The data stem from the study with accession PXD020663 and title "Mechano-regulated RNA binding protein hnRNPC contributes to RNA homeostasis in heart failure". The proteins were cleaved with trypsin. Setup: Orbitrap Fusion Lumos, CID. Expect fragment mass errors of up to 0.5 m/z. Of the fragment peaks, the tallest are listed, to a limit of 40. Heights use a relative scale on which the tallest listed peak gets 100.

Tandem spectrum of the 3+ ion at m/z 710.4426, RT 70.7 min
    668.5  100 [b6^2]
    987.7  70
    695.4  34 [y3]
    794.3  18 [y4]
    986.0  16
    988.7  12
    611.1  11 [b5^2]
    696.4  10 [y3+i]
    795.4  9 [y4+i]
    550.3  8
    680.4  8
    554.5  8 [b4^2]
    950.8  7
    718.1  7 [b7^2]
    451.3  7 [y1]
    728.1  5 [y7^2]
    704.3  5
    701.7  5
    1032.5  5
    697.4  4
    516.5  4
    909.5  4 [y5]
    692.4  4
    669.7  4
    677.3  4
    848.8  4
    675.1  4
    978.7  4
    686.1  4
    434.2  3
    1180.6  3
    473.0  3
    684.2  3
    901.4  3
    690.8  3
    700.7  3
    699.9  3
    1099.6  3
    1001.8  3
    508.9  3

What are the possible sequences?
[TMTpro]-EQLK[TMTpro]IDVPFK[TMTpro]
ID confidence: near certain